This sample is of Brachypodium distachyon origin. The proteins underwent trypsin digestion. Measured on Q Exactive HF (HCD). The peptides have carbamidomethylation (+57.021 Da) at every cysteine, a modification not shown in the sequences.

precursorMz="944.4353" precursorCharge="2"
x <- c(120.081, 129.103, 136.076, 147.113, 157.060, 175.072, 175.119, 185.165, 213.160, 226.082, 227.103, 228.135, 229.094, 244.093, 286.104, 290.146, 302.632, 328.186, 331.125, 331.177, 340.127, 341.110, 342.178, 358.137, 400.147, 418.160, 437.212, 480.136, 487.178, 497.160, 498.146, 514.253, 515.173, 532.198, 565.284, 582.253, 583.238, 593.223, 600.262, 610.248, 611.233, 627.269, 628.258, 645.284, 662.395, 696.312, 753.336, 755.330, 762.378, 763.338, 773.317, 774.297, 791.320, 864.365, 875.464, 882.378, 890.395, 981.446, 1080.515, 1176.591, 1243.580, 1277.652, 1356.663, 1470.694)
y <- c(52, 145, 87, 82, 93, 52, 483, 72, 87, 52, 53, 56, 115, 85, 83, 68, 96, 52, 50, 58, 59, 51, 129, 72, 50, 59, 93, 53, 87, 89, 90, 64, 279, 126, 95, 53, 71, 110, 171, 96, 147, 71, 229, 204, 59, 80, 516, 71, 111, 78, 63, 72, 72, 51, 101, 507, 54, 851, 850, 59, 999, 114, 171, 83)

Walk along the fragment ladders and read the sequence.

Neutral mass 1886.856 Da (precursor m/z 944.4353, 2+).

y series, reading in from the C-terminus, initial value water plus a proton (19.018):
y1 175.119: +156.101 = R
y2 290.146: +115.027 = D
y3 437.212: +147.066 = F
y5 696.312: +259.100 = possibly C(+57.02) + V, or M + Q (order not shown)
y6 753.336: +57.024 = G
y7 882.378: +129.042 = E
y8 981.446: +99.068 = V
y9 1080.515: +99.069 = V
y10 1243.580: +163.065 = Y
y11 1356.663: +113.083 = L/I
y12 1470.694: +114.031 = N
Step from the final y ion to the whole peptide (MH+): 417.17 = a gap that this step does not resolve

b series (read from the N-terminus; start 1.007, a proton):
b2 175.072: +174.065 = perhaps S + S
b4 418.160: +243.088 = possibly D + Q, or E + N, or G + W (order not shown)
b5 532.198: +114.038 = N
b6 645.284: +113.086 = L/I

That gives {174.065}{243.088}NLYVVEG{259.100}FDR; these steps do not settle the rest. L is written for L/I.

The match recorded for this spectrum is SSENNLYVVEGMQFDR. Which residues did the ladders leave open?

174.065 Da is SS, whose residues add up to 174.064.
243.088 Da is EN, whose residues add up to 243.086.
259.100 Da is MQ, whose residues add up to 259.099.
Total: 1886.847 Da calculated, 1886.856 Da from the precursor.

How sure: secure, 99%
Annotated peaks: 1243.580 [y10+], 981.446 [y8+], 1080.515 [y9+], 753.336 [y6+], 882.378 [y7+], 175.119 [y1+], 515.173 [b5-NH3+], 628.258 [b6-NH3+], 645.284 [b6+], 1356.663 [y11+], 342.178 [int(NNL)], 532.198 [b5+], 229.094 [int(NN)], 437.212 [y3+], 157.060 [b2-H2O+], 136.076 [imm. Y], 244.093 [int(EN)], 286.104 [b3-H2O+], 1470.694 [y12+], 696.312 [y5+], 358.137 [int(ENN)], 791.320 [b7-NH3+], 627.269 [b6-H2O+], 290.146 [y2+], 418.160 [b4+], 340.127 [int(ENN-H2O)], 228.135 [int(NL)], 890.395 [b8-NH3+], 328.186 [int(VVE)], 175.072 [b2+], 226.082 [int(EN-H2O)], 120.081 [imm. F], 864.365 [y7-H2O+], 400.147 [b4-H2O+], 331.125 [int(SEN)]